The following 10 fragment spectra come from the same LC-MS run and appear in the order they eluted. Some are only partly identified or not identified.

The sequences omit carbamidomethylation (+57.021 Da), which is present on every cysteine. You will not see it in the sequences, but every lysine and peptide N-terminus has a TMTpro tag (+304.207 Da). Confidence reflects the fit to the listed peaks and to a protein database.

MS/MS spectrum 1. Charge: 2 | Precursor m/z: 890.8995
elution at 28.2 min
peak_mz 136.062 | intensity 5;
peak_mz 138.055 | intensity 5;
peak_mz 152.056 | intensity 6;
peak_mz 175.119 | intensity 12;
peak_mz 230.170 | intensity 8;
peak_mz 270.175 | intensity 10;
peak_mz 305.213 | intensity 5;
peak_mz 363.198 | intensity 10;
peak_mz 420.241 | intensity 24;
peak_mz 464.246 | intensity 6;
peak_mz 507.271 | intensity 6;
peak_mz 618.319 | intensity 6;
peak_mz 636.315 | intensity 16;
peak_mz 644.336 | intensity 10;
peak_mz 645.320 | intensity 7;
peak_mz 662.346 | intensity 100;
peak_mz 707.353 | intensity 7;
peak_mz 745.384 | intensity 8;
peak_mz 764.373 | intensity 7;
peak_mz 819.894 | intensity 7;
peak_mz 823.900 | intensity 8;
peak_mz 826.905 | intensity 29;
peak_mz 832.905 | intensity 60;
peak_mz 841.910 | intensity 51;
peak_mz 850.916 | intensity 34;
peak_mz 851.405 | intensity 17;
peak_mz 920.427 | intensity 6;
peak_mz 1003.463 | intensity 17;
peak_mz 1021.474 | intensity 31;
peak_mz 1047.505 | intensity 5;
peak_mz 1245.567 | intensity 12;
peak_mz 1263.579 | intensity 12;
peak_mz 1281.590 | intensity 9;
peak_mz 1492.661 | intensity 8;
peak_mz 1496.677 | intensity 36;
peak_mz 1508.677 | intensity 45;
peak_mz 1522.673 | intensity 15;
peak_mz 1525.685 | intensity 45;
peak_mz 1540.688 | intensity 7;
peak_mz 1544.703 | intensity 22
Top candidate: DSEAGSST[Phospho]PTTSTR - highly likely, 90% or DSEAGSS[Phospho]TPTTSTR - less likely, 10%
Too few site-determining ions to place the modification firmly.
Mass error: -0.2 ppm; Bonds covered: 10 of 13; Taxon: Mus musculus
Fragment matches under the best match:
y1: 175.12
intact tag: 305.21
y3: 363.20
b1: 420.24
y4: 464.25
b2: 507.27
b3: 636.32
y6-H2O: 644.34
y6-NH3: 645.32
y6: 662.35
b4: 707.35
y7-H3PO4: 745.38
b5: 764.37
p-H3PO4(2+): 841.91
b6: 851.41
b7-H2O: 920.43
b8-H3PO4: 1021.47
y11-H3PO4: 1047.51
y13-H3PO4: 1263.58

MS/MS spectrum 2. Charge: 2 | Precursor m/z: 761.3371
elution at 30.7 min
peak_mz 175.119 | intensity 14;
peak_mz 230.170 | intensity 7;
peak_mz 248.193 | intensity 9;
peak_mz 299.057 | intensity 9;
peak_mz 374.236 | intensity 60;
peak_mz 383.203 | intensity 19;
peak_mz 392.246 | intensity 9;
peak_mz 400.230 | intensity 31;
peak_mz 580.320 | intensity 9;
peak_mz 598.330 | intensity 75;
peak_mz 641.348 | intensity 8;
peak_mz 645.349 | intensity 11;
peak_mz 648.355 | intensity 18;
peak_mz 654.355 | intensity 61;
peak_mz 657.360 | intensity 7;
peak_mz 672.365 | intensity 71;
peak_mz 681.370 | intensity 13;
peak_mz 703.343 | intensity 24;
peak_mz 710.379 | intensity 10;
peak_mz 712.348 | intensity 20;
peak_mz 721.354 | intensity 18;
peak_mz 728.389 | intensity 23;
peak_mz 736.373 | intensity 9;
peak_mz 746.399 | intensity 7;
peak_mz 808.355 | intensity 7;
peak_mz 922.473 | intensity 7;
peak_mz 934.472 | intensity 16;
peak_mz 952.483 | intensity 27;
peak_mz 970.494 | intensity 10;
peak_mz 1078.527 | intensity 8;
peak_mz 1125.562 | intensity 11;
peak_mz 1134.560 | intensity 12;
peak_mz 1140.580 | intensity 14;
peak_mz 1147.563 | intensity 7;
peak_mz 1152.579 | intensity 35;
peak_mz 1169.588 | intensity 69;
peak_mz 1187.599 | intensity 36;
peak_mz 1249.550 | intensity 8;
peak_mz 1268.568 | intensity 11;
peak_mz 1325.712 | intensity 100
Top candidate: S[Phospho]PTSS[Phospho]PTPQR - more likely than not, 65% or S[Phospho]PTSSPT[Phospho]PQR - less likely, 10% or S[Phospho]PTS[Phospho]SPTPQR - less likely, 10% or something else - less likely, 15%
Too few site-determining ions to place the modification firmly.
Taxon: Mus musculus
Fragment matches under the best match:
y1: 175.12
y3-NH3: 383.20
y3: 400.23
y5-H2O: 580.32
y5: 598.33
p-H3PO4(2+): 712.35
y9-H3PO4: 952.48

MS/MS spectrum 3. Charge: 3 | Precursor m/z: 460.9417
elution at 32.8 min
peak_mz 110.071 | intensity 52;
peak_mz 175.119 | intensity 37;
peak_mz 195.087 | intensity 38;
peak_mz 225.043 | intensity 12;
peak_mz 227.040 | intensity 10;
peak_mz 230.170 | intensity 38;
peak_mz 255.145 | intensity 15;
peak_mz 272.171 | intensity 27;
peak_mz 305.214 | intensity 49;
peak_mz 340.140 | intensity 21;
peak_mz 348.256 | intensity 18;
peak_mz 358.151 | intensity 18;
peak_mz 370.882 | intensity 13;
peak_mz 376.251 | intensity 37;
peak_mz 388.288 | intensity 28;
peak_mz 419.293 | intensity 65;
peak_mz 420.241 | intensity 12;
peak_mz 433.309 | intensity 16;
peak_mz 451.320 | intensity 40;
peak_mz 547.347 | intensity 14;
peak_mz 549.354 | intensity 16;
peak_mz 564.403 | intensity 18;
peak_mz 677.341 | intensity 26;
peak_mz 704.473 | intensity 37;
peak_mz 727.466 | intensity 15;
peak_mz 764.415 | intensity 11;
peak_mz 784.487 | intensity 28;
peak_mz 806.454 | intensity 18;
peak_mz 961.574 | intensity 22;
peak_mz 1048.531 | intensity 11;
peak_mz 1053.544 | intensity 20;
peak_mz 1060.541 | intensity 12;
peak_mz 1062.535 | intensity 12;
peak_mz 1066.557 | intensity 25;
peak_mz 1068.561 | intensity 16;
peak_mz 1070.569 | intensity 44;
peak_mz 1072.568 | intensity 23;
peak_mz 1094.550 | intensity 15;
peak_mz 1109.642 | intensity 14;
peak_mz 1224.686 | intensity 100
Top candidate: DAADKPR - almost certain, 99%
Mass error: +1.1 ppm; Bonds covered: 4 of 6; Taxon: Mus musculus
Fragment matches:
y1: 175.12
y2-NH3: 255.15
y2: 272.17
intact tag: 305.21
b1: 420.24
b4: 677.34
y3: 704.47
y6: 961.57
b5: 1109.64

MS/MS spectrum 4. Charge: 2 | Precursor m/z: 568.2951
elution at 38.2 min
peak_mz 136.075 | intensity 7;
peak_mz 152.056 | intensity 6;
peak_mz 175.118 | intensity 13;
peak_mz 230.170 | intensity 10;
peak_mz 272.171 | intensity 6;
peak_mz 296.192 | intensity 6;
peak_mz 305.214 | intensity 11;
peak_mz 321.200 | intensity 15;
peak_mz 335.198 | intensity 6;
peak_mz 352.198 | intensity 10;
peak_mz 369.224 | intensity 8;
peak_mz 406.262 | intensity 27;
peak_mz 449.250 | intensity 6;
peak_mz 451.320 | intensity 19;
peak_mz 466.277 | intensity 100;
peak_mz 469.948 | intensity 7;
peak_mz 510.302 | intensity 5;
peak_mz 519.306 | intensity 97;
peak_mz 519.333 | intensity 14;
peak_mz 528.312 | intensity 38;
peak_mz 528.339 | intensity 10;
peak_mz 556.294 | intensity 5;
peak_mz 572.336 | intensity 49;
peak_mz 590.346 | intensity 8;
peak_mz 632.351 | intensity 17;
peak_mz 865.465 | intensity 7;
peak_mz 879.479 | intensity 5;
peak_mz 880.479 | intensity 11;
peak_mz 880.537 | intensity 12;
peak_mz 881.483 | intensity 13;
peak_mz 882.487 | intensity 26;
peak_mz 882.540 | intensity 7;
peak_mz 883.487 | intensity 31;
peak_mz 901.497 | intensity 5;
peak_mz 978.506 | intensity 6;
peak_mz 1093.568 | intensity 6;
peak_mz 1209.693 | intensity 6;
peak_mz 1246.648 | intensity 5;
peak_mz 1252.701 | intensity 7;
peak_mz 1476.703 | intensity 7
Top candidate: TPS[Phospho]PPPR - almost certain, 99%
Mass error: -0.2 ppm; Bonds covered: 5 of 6; Taxon: Mus musculus
Fragment matches:
y1: 175.12
y2: 272.17
intact tag: 305.21
y3-NH3: 352.20
y3: 369.22
b1: 406.26
y4-NH3: 449.25
y4: 466.28
p-H3PO4(2+): 519.31
b3-H3PO4: 572.34
y6-H3PO4: 632.35

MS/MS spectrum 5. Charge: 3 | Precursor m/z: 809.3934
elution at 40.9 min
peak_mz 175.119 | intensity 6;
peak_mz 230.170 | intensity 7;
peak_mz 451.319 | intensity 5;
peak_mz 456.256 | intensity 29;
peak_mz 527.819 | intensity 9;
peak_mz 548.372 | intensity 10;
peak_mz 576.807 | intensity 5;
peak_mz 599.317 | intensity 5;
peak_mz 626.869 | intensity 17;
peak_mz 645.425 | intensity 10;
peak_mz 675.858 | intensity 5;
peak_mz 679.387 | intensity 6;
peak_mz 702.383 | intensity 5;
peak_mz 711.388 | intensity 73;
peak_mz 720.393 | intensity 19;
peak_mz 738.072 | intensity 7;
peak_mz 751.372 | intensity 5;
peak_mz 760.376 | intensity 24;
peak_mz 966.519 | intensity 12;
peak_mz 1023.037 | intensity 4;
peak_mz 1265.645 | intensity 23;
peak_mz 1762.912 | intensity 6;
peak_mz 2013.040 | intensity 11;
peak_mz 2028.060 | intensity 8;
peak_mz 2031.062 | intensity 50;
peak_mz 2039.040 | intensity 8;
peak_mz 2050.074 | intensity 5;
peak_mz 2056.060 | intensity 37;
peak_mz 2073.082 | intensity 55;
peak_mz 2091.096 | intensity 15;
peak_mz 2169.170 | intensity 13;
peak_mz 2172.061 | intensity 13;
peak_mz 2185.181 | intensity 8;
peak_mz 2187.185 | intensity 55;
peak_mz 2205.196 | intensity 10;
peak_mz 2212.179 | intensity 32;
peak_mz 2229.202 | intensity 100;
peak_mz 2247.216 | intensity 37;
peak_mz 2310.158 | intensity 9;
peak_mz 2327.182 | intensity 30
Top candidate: GGT[Phospho]PAGSTRGS[Phospho]PTRPNPPVR - less likely, 25% or GGT[Phospho]PAGS[Phospho]TRGSPTRPNPPVR - less likely, 5% or GGTPAGS[Phospho]TRGS[Phospho]PTRPNPPVR - less likely, 5% or GGT[Phospho]PAGSTRGSPT[Phospho]RPNPPVR - less likely, 5% or something else - about even, 60%
Too few site-determining ions to place the modification firmly.
Fragment matches under the best match:
y1: 175.12
y6: 679.39

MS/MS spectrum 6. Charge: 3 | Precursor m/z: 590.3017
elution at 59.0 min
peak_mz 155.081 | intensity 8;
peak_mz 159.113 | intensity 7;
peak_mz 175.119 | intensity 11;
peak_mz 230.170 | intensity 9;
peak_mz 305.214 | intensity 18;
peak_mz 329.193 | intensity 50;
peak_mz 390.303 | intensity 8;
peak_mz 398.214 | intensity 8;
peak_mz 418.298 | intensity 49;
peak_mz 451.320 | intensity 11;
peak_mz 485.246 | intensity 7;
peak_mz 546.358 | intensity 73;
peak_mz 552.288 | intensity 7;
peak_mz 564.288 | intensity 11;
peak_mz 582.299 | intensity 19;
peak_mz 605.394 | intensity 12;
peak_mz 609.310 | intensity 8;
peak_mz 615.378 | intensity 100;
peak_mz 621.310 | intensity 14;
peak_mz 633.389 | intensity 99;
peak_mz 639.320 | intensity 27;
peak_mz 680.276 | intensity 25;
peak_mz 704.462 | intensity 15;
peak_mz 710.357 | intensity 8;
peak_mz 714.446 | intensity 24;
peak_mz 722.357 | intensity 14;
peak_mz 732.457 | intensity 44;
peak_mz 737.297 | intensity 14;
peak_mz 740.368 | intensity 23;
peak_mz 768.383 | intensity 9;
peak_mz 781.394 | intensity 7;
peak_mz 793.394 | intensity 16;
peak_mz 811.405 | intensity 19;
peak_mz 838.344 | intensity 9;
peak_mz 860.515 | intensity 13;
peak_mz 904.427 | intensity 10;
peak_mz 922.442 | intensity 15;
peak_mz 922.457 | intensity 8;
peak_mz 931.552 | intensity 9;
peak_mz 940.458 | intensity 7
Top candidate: LQSVQATGPSS[Phospho]PGR - almost certain, 98%
Mass error: -0.5 ppm; Bonds covered: 10 of 13; Taxon: Mus musculus
Fragment matches:
int GP: 155.08
y1: 175.12
intact tag: 305.21
y3: 329.19
a1: 390.30
y4-H3PO4: 398.21
b1: 418.30
y5-H3PO4: 485.25
b2: 546.36
y6-H3PO4: 582.30
a3: 605.39
b3-H2O: 615.38
b3: 633.39
y7-H3PO4: 639.32
y6: 680.28
a4: 704.46
b4-H2O: 714.45
b4: 732.46
y7: 737.30
y8-H3PO4: 740.37
y9-H3PO4: 811.41
y8: 838.34
b5: 860.52
b6: 931.55

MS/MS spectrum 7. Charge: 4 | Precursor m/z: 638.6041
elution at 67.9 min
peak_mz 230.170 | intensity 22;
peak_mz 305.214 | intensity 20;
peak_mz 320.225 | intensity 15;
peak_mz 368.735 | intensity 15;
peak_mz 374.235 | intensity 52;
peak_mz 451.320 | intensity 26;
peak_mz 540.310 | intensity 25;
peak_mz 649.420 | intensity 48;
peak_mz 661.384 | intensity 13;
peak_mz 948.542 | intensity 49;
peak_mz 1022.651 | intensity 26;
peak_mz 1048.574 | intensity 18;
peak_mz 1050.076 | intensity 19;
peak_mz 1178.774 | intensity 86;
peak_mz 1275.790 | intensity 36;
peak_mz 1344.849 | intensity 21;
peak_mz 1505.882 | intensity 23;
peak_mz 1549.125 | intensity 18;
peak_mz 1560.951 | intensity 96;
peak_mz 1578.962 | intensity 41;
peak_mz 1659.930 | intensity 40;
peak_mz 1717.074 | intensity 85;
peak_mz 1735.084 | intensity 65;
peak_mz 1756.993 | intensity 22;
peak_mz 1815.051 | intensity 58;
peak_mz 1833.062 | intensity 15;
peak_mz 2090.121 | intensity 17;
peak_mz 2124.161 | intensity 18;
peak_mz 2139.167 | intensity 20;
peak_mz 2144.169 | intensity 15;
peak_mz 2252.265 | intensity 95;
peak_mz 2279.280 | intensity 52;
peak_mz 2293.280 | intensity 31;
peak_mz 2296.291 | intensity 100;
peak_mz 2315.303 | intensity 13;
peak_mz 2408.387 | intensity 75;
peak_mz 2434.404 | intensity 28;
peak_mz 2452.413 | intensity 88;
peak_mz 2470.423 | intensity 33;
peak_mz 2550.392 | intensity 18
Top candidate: DGLALEKTS[Phospho]PDREK - more likely than not, 75% or DGLALEKT[Phospho]SPDREK - less likely, 15%
Too few site-determining ions to place the modification firmly.
Taxon: Mus musculus
Fragment matches under the best match:
intact tag: 305.21
y3(2+): 368.74
y1: 451.32
b4: 661.38
y5: 948.54
b9-H3PO4: 1505.88

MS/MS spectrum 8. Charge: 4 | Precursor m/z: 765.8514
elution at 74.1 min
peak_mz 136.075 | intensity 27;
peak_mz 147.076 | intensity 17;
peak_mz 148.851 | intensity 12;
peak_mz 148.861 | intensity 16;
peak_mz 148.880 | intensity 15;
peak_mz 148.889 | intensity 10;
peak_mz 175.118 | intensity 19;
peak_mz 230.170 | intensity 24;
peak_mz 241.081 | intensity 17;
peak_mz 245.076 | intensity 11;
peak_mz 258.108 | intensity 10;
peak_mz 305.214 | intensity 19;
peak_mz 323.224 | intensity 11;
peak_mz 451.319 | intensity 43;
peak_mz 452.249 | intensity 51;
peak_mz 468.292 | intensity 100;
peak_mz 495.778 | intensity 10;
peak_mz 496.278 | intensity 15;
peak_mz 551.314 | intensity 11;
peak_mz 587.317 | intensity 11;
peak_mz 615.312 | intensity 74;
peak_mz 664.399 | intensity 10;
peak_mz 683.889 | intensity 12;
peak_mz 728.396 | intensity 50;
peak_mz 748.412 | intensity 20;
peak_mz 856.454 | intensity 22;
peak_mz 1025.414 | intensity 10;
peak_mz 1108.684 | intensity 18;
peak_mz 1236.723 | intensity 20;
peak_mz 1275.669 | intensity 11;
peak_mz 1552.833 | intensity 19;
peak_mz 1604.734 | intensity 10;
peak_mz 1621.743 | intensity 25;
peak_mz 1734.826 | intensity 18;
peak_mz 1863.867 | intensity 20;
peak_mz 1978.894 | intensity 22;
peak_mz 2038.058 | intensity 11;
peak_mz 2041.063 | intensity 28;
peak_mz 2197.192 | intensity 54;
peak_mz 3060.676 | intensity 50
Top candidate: M[Oxidation]YLQQDELEEEEDERGPT[Phospho]PPVR - almost certain, 99%
Mass error: +0.3 ppm; Bonds covered: 6 of 21; Taxon: Mus musculus
Fragment matches:
imm(Y): 136.08
y1: 175.12
int DE: 245.08
intact tag: 305.21
b1: 452.25
y4: 468.29
y9-H3PO4(2+): 495.78
b2-CH4SO: 551.31
a2: 587.32
b2: 615.31
b3-CH4SO: 664.40
b3: 728.40
b4: 856.45
y14-H3PO4: 1621.74
y15-H3PO4: 1734.83
y16-H3PO4: 1863.87
y17-H3PO4: 1978.89

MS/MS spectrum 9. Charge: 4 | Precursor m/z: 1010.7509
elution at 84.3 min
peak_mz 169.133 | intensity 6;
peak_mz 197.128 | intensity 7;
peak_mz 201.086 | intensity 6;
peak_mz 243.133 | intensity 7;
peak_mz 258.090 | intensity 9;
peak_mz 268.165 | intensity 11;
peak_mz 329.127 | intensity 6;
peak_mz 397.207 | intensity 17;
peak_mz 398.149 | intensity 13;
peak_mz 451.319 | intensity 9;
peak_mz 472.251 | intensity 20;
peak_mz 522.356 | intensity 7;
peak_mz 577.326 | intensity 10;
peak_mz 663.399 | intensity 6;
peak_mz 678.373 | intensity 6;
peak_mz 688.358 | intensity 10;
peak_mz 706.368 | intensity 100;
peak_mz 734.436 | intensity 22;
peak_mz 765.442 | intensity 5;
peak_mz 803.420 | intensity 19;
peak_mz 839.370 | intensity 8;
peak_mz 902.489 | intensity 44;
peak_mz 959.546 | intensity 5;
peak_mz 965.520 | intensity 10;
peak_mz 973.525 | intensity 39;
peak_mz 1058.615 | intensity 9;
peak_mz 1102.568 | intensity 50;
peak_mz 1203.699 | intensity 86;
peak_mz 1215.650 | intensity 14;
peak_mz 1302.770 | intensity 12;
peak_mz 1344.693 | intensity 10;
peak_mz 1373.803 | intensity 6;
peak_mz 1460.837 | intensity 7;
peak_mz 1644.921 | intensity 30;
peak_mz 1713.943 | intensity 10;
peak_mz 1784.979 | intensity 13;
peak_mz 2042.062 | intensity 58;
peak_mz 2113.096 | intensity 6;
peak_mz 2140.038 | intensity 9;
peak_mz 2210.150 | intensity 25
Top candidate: GNTEPVAELEATTDPAPCAS[Phospho]PSSAVPTTKPAER - almost certain, 98%
Mass error: +0.1 ppm; Bonds covered: 15 of 32; Taxon: Mus musculus
Fragment matches:
int PV-CO: 169.13
int PV: 197.13
int AE: 201.09
int EL: 243.13
int PC: 258.09
int PVA: 268.17
int APC: 329.13
int EPVA: 397.21
y4: 472.25
b3: 577.33
a4: 678.37
b4-H2O: 688.36
b4: 706.37
b5: 803.42
b6: 902.49
b7: 973.53
b8: 1102.57
y8: 1203.70
b9: 1215.65
y9: 1302.77
b10: 1344.69
y10: 1373.80
y11: 1460.84
y13: 1644.92
y14-H3PO4: 1713.94
y15-H3PO4: 1784.98
y17-H3PO4: 2042.06
y18-H3PO4: 2113.10
y17: 2140.04
y19-H3PO4: 2210.15

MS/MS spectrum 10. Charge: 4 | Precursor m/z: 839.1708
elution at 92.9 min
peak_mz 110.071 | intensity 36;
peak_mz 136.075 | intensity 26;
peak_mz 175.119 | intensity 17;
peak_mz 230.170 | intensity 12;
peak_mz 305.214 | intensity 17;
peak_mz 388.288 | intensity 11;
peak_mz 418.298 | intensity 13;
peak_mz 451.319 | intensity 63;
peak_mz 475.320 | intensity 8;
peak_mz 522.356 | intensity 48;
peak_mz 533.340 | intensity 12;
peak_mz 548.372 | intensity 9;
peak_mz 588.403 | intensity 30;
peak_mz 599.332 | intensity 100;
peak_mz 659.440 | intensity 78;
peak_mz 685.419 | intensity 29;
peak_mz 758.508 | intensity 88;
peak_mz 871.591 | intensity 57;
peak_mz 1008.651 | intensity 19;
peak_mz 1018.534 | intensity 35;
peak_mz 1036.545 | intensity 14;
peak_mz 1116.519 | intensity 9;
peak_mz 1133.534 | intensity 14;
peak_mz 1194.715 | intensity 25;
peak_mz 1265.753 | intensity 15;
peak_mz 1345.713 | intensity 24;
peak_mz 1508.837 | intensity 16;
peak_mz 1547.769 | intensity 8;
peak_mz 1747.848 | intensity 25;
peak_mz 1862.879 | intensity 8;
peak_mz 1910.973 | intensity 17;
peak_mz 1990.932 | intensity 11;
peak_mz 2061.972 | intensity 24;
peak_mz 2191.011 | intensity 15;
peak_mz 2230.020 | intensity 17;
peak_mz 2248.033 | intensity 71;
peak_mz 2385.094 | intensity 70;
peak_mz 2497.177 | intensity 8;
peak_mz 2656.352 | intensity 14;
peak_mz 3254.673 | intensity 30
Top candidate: LGIAVIHGEAQDAESDLVDGRHS[Phospho]PPMVR - almost certain, 99%
Mass error: -0.6 ppm; Bonds covered: 15 of 27; Taxon: Mus musculus
Fragment matches:
imm(H): 110.07
y1: 175.12
intact tag: 305.21
b1: 418.30
b2: 475.32
b8(2+): 533.34
b3: 588.40
y5: 599.33
b4: 659.44
b5: 758.51
b6: 871.59
b7: 1008.65
y9-H3PO4: 1018.53
y9: 1116.52
b9: 1194.72
b10: 1265.75
y12-H3PO4: 1345.71
b12: 1508.84
y14-H3PO4: 1547.77
y16-H3PO4: 1747.85
y17-H3PO4: 1862.88
b16: 1910.97
y18-H3PO4: 1990.93
y19-H3PO4: 2061.97
y20-H3PO4: 2191.01
y21-H3PO4: 2248.03
y22-H3PO4: 2385.09

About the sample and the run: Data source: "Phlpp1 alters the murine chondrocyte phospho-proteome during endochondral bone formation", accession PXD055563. The analysed material came from Mus musculus. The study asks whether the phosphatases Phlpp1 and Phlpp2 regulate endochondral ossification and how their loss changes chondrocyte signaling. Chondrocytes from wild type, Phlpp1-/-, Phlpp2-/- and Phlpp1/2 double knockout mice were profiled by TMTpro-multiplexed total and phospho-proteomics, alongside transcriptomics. Sample conditions: material: chondrocytes; extract: phosphopeptide enriched (Fe-NTA); fraction: 11. Proteolysis was carried out with trypsin. Measurements were performed with Orbitrap Fusion Lumos as the instrument.